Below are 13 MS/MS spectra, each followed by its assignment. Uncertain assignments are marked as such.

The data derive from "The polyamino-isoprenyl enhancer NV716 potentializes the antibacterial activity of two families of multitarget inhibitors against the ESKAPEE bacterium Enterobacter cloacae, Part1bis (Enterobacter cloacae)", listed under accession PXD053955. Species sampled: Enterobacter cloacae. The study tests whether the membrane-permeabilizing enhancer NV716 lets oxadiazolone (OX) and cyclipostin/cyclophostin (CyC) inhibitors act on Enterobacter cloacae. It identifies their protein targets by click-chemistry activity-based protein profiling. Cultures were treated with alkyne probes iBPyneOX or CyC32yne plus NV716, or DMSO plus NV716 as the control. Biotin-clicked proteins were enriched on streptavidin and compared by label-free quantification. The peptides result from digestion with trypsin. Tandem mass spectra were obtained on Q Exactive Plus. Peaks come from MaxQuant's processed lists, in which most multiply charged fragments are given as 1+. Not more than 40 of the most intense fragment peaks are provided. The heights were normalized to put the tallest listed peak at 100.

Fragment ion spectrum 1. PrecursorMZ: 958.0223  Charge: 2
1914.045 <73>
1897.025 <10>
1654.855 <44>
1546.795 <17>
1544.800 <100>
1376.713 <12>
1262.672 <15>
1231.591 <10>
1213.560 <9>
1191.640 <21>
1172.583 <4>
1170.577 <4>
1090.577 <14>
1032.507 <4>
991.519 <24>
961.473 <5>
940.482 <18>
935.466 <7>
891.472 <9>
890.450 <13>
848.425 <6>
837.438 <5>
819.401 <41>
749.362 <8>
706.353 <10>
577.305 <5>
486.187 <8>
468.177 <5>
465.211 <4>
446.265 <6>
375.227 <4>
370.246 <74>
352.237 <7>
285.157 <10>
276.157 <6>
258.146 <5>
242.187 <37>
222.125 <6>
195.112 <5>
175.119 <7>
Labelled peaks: [(242.187, "b2"), (258.146, "y2-H2O"), (276.157, "y2"), (352.237, "b3-H2O"), (370.246, "b3"), (375.227, "y3"), (446.265, "y4"), (577.305, "y5"), (706.353, "y6"), (991.519, "y9"), (1090.577, "y10"), (1191.640, "y11"), (1262.672, "y12"), (1376.713, "y13"), (1544.800, "y15"), (1654.855, "y16-H2O"), (1914.045, "precursor")]
Ranked matches:
1. LKQPANATVTAIEMAVEK picked at isotope +1 (confidence 99%)
Chemical formula: C83H144N22O27S | Backbone bonds with an ion: 12 of 17 | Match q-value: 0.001 | Source protein: Carbamoyl phosphate synthase large chain (carB, A0A330G5D0) | Location: 687-704 | Stretches of unproven order: L1-K2, P4-A5, T10-I12, E17-K18

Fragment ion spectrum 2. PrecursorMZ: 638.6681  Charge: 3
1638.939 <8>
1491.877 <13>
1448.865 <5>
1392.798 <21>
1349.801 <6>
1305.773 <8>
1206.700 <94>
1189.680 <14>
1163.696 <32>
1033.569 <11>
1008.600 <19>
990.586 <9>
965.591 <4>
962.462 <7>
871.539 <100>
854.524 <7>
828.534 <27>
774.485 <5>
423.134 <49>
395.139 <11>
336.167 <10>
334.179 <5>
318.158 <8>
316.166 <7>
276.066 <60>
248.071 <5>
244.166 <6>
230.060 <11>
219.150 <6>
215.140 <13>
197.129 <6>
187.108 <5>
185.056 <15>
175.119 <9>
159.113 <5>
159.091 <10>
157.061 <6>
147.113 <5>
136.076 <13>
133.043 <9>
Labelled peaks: [(133.043, "a1"), (159.113, "int VS-CO"), (175.119, "y1"), (187.108, "int VS"), (197.129, "int VP"), (215.140, "int TI"), (248.071, "a2"), (276.066, "b2"), (316.166, "int FVS-H2O"), (318.158, "int PTH-H2O"), (334.179, "int FVS"), (336.167, "int PTH"), (395.139, "a3"), (423.134, "b3"), (774.485, "y6"), (871.539, "y7"), (990.586, "y8-H2O"), (1008.600, "y8"), (1189.680, "y10-NH3"), (1206.700, "y10"), (1305.773, "y11"), (1392.798, "y12"), (1491.877, "y13"), (1638.939, "y14")]
Ranked matches:
1. C[+57.0215]DFVSVPTHPTITK[+43.0058]LR (confidence 85%)
Chemical formula: C84H136N24O25S | Backbone bonds with an ion: 9 of 15 | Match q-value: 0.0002 | Stretches of unproven order: C1-D2, P7-T8, T11-L15

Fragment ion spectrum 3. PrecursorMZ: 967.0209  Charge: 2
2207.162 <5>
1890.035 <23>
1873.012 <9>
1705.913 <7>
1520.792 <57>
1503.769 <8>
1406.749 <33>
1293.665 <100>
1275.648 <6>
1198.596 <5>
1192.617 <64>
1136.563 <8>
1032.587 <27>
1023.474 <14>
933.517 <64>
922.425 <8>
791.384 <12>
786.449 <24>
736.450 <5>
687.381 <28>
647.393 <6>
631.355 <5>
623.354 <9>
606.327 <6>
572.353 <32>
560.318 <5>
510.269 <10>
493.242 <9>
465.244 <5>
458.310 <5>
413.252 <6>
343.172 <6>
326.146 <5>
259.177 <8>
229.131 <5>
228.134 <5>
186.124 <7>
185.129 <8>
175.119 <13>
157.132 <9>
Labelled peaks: [(157.132, "a2"), (175.119, "y1"), (185.129, "b2"), (228.134, "int NL"), (229.131, "int GK[+43.0058]"), (343.172, "int GK[+43.0058]N"), (413.252, "b4"), (458.310, "y4"), (510.269, "b5-NH3"), (572.353, "y5"), (623.354, "b6-NH3"), (687.381, "y6"), (786.449, "y7"), (933.517, "y8"), (1032.587, "y9"), (1192.617, "y10"), (1275.648, "y11-H2O"), (1293.665, "y11"), (1406.749, "y12"), (1503.769, "y13-NH3"), (1520.792, "y13")]
Ranked matches:
1. AIGK[+43.0058]NLTC[+57.0215]VFVDNGLLR (confidence 80%)
2. [+43.0058]-AIGKNLTC[+57.0215]VFVDNGLLR (confidence 10%)
Positional isomers that this scan does not fully resolve.

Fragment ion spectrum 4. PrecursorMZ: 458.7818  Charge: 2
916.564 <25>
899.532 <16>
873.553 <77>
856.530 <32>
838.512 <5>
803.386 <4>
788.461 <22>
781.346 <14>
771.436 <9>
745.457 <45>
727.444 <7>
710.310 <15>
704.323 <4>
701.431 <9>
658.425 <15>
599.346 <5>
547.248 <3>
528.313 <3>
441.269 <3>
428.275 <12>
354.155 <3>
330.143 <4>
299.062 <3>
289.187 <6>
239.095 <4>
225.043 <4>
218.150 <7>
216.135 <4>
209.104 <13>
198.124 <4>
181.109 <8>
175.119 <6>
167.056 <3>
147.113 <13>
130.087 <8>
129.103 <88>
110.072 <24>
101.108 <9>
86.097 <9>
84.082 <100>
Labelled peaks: [(84.082, "K-NH3 immonium"), (86.097, "L/I immonium"), (101.108, "a1"), (129.103, "y1-H2O"), (130.087, "y1-NH3"), (147.113, "y1"), (198.124, "b2-H2O"), (216.135, "b2"), (218.150, "y2"), (289.187, "y3"), (701.431, "y7"), (771.436, "y8-NH3"), (788.461, "y8"), (916.564, "precursor")]
Ranked matches:
1. KSGAIK[+43.0058]AAK (confidence 70%)
2. K[+43.0058]SGAIKAAK (confidence 20%)
Positional isomers that this scan does not fully resolve.
Source protein: Elongation factor Ts (tsf, A0ABD0BS32) | Location: 43-51

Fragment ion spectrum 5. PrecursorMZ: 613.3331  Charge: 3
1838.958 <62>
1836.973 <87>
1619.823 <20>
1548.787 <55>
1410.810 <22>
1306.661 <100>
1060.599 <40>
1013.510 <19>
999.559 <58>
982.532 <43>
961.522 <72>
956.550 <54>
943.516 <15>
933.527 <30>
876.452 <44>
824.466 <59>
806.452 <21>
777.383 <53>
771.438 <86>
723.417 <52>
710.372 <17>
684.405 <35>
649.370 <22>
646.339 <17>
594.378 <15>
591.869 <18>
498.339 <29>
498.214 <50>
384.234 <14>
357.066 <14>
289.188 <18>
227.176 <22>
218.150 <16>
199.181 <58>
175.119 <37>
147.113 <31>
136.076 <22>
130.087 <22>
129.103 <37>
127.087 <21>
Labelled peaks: [(129.103, "y1-H2O"), (130.087, "y1-NH3"), (147.113, "y1"), (218.150, "y2"), (289.188, "y3"), (384.234, "b3"), (594.378, "b5"), (646.339, "y6"), (710.372, "b12^2"), (723.417, "b6"), (777.383, "y7"), (806.452, "b7-H2O"), (824.466, "b7"), (876.452, "y8"), (933.527, "a8"), (943.516, "b8-H2O"), (961.522, "b8"), (1013.510, "y9"), (1060.599, "b9"), (1306.661, "b11"), (1548.787, "b13"), (1619.823, "b14"), (1836.973, "precursor")]
Ranked matches:
1. RNLPIETHVMDLEAAK picked at isotope +1 (confidence 90%)
Chemical formula: C79H133N23O25S | Backbone bonds with an ion: 12 of 15 | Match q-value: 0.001 | Source protein: Alanine--tRNA ligase (alaS, A0A7H8UDQ4) | Location: 622-637 | Stretches of unproven order: R1-L3, P4-I5

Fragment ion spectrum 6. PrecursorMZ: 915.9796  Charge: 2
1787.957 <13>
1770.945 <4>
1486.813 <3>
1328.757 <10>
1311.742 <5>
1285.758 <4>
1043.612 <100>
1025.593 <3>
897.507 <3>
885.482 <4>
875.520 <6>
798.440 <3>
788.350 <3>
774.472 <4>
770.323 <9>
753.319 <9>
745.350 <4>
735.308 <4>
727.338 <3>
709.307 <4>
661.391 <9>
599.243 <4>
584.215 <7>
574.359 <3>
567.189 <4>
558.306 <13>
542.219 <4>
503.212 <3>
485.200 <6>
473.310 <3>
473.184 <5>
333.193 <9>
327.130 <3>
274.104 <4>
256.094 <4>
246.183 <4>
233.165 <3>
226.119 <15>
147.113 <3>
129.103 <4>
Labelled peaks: [(129.103, "y1-H2O"), (147.113, "y1"), (246.183, "y2"), (256.094, "b3-H2O"), (274.104, "b3"), (327.130, "b4-H2O"), (473.310, "y5"), (485.200, "b6-H2O"), (503.212, "b6"), (542.219, "b7-H2O"), (574.359, "y6"), (599.243, "b8-H2O"), (661.391, "y7"), (774.472, "y8"), (788.350, "b9"), (875.520, "y9"), (1025.593, "y11-H2O"), (1043.612, "y11"), (1311.742, "y14-NH3"), (1328.757, "y14"), (1486.813, "y16")]
Ranked matches:
1. GDTAGTGGK[+43.0058]PATLSTGAVVK (confidence 90%)
Chemical formula: C76H131N23O29 | Backbone bonds with an ion: 11 of 19 | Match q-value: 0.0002 | Source protein: Elongation factor P (efp, A0AB37VKU6) | Location: 144-163 | Stretches of unproven order: G1-T3, G5-T6, G7-K9, P10-A11, G16-V18

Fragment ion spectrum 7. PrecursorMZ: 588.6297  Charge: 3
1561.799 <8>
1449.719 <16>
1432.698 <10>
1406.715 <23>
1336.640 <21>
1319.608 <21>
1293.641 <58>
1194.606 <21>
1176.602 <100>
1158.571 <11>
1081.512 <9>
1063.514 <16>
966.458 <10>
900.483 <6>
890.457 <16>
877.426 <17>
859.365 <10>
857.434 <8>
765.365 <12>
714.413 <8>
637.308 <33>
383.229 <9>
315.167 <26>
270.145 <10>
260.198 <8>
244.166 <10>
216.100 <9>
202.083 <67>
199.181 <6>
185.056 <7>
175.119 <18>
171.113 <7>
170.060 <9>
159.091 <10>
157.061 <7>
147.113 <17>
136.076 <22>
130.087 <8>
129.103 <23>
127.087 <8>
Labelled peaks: [(129.103, "y1-H2O"), (130.087, "y1-NH3"), (136.076, "Y immonium"), (147.113, "y1"), (185.056, "b2-NH3"), (202.083, "b2"), (260.198, "y2"), (315.167, "b3"), (877.426, "y7"), (1319.608, "y12-NH3"), (1336.640, "y12"), (1432.698, "y13-NH3"), (1449.719, "y13")]
Ranked matches:
1. SNLLGSSGK[+43.0058]GHEYMLK (confidence 35%)

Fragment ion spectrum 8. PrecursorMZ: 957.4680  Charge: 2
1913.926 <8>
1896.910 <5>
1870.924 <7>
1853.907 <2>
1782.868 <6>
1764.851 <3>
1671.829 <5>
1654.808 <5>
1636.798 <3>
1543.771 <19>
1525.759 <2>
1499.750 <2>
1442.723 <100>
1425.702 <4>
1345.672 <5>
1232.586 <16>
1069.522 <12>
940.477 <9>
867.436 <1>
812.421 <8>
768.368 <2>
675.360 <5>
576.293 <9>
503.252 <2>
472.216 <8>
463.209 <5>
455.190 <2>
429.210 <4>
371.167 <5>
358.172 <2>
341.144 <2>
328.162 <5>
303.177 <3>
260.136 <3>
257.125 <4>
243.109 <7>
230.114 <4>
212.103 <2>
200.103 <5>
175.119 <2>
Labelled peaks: [(175.119, "y1"), (212.103, "int QT-H2O"), (230.114, "int QT"), (243.109, "b2"), (257.125, "int QQ"), (303.177, "y3"), (358.172, "int QQT"), (371.167, "b3"), (455.190, "b4-NH3"), (463.209, "y4"), (472.216, "b4"), (503.252, "int PLYE"), (576.293, "y5"), (675.360, "y6"), (768.368, "int PLYEQH"), (812.421, "y7"), (940.477, "y8"), (1069.522, "y9"), (1232.586, "y10"), (1345.672, "y11"), (1425.702, "y12-NH3"), (1442.723, "y12"), (1525.759, "y13-H2O"), (1543.771, "y13"), (1654.808, "y14-NH3"), (1671.829, "y14"), (1782.868, "y15-NH3"), (1913.926, "precursor")]
Ranked matches:
1. [+43.0058]-AQQTPLYEQHVLC[+57.0215]GAR (confidence 85%)
Chemical formula: C81H128N26O26S | Backbone bonds with an ion: 13 of 15 | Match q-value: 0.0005 | Stretches of unproven order: A1-Q2, G14-A15

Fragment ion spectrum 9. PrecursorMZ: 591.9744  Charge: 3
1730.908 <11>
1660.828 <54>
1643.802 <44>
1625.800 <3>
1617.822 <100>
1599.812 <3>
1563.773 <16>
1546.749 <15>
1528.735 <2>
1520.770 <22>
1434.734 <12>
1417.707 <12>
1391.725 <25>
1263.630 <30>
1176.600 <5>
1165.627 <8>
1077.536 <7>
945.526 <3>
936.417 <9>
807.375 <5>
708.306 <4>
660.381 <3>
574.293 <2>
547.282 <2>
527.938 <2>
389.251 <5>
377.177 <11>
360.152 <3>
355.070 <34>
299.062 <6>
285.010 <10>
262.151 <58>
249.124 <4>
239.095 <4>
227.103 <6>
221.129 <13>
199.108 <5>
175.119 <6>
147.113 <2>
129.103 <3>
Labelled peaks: [(129.103, "a1"), (175.119, "y1"), (389.251, "y3"), (660.381, "y5"), (1077.536, "y9"), (1176.600, "y10"), (1263.630, "y11"), (1391.725, "y12"), (1520.770, "y13"), (1599.812, "b14"), (1617.822, "y14")]
Ranked matches:
1. [+43.0058]-IPEKSVSQSDRDTLR (confidence 45%)
2. IPEK[+43.0058]SVSQSDRDTLR (confidence 40%)
Positional isomers that this scan does not fully resolve.

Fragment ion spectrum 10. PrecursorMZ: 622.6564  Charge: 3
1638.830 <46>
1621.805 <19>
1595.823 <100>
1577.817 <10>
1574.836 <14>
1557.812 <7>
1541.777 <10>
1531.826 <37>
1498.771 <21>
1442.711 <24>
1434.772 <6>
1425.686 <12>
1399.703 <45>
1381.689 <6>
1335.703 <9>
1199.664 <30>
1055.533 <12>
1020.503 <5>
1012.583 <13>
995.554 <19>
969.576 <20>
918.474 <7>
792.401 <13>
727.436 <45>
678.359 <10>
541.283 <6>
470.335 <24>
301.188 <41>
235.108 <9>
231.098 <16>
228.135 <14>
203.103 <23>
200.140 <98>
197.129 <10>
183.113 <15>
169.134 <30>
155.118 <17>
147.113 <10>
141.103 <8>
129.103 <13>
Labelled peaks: no ion series assigned
Ranked matches: unidentified

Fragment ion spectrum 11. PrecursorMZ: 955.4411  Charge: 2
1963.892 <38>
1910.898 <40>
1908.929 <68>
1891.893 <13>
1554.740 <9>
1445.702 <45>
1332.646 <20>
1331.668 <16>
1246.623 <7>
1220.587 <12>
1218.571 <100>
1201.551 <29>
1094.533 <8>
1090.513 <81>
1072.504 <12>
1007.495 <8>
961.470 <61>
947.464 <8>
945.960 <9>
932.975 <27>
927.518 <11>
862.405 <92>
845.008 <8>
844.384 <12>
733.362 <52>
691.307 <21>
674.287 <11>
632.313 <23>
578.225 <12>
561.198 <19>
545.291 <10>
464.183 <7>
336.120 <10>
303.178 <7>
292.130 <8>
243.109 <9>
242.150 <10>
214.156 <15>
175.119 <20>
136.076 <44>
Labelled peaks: [(136.076, "Y immonium"), (175.119, "y1"), (214.156, "int LQ-CO"), (242.150, "int LQ"), (243.109, "int QN"), (292.130, "int YQ"), (303.178, "y2"), (336.120, "b3"), (464.183, "b4"), (545.291, "y4"), (561.198, "b5-NH3"), (578.225, "b5"), (632.313, "y5"), (674.287, "b6-NH3"), (691.307, "b6"), (733.362, "y6"), (844.384, "y7-H2O"), (862.405, "y7"), (961.470, "y8"), (1072.504, "y9-H2O"), (1090.513, "y9"), (1201.551, "y10-NH3"), (1218.571, "y10"), (1331.668, "y11"), (1445.702, "y12")]
Ranked matches:
1. DGYQNLQEVETSNQQR picked at isotope +1 (confidence 99%)
Chemical formula: C77H121N25O32 | Backbone bonds with an ion: 12 of 15 | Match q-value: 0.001 | Stretches of unproven order: D1-Y3, N13-Q14

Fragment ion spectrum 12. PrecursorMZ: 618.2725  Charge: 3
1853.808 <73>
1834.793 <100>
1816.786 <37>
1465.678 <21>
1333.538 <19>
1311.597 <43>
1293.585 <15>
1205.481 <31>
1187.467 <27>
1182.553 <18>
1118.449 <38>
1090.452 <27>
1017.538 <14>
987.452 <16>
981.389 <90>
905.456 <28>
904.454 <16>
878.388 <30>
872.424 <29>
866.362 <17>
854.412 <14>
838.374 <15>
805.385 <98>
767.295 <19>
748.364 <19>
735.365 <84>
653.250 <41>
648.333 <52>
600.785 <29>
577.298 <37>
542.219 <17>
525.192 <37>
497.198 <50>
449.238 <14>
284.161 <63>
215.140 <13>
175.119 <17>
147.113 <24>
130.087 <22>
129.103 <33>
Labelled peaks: [(129.103, "y1-H2O"), (130.087, "y1-NH3"), (147.113, "y1"), (449.238, "y5"), (542.219, "b4"), (577.298, "y7"), (600.785, "y14^2"), (648.333, "y8"), (653.250, "b5"), (735.365, "y9"), (767.295, "b7"), (838.374, "y18-NH3^2"), (854.412, "y10-H2O"), (866.362, "b8"), (872.424, "y10"), (981.389, "b9"), (987.452, "y11"), (1090.452, "a10"), (1118.449, "b10"), (1182.553, "y14-H2O"), (1187.467, "b11-H2O"), (1205.481, "b11"), (1293.585, "y15-H2O"), (1311.597, "y15"), (1333.538, "b13")]
Ranked matches:
1. C[+57.0215]PFHQ[-17.0265]GGVDHSAGAGTGSK (confidence 70%)

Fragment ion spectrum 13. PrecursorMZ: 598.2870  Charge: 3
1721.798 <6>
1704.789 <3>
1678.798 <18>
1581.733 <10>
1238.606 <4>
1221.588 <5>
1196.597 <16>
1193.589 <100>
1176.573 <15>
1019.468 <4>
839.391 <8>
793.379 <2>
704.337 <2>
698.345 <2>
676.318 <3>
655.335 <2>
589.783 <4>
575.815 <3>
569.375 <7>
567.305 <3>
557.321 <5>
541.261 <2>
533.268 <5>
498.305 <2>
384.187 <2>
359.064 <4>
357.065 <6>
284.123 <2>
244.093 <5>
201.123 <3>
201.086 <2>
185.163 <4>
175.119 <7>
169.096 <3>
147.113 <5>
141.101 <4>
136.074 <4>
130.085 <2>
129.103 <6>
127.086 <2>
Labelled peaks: [(129.103, "y1-H2O"), (130.085, "y1-NH3"), (141.101, "a2"), (147.113, "y1"), (169.096, "b2"), (1221.588, "y12-NH3"), (1238.606, "y12"), (1704.789, "y17-NH3"), (1721.798, "y17")]
Ranked matches:
1. APGEEAPEK[+43.0058]ADHGGISGK (confidence 25%)